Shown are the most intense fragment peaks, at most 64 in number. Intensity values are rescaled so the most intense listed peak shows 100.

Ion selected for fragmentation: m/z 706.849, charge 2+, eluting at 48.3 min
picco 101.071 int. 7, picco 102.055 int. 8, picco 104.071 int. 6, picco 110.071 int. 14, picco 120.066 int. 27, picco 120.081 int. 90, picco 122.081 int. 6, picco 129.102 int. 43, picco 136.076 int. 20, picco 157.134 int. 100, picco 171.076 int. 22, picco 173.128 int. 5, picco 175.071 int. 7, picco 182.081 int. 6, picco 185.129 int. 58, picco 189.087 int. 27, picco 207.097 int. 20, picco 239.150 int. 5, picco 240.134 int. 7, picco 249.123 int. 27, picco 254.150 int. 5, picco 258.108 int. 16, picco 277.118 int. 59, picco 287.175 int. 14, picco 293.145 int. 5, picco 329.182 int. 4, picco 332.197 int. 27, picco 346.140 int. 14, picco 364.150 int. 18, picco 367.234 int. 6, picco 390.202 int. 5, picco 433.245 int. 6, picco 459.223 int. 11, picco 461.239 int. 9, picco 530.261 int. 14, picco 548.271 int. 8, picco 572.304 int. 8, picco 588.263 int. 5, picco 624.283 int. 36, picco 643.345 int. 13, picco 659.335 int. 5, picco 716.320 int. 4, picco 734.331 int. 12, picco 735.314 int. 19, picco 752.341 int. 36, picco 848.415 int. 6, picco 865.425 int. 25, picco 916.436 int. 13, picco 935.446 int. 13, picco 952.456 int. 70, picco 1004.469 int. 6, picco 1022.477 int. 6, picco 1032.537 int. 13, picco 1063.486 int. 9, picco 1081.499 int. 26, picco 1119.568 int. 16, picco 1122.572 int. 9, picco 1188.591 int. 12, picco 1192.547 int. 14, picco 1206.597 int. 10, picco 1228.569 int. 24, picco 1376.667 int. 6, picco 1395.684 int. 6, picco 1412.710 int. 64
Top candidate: AIFESIQKDSSST [confident]
PTMs: none
Elemental formula: C60H97N15O24
Monoisotopic mass: 1411.6831 Da
Explained intensity: 72%
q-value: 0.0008
Observed mass: 1411.683 Da
Labelled peaks: 120.066 (y1 +T), 207.097 (y2 +S), 624.283 (y6), 752.341 (y7 +Q), 865.425 (y8 +I), 952.456 (y9 +S), 1081.499 (y10 +E), 1228.569 (y11 +F), 185.129 (b2 +AI), 332.197 (b3 +F), 461.239 (b4 +E), 548.271 (b5 +S), 1032.537 (b9), 1119.568 (b10 +S), 1206.597 (b11 +S), 102.055 (y1-H2O), 189.087 (y2-H2O), 734.331 (y7-H2O), 735.314 (y7-NH3), 1063.486 (y10-H2O), 530.261 (b5-H2O), 643.345 (b6-H2O), 1188.591 (b11-H2O), 157.134 (a2), 433.245 (a4), 175.071 (int. SS), 249.123 (int. FE-CO), 277.118 (int. FE), 329.182 (int. SIQ), 346.140 (int. FES-H2O), 364.150 (int. FES), 390.202 (int. IFE), 459.223 (int. QKDS), 101.071 (Imm-Q), 120.081 (Imm-F)

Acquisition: Species in the dataset: Homo sapiens and Human immunodeficiency virus 1. Conditions of this sample: strain: CD4.221-C*12:02; material: B lymphoblastoid cells; treatment: HIV-1 NL4-3 PolV472A infection; genotype: virus Pol V472A mutant; time: 3 days post infection; extract: HLA class I peptides (W6/32 immunoprecipitation); fraction: odd fraction pool. No protease was used to prepare these peptides. The data come from Q Exactive HF.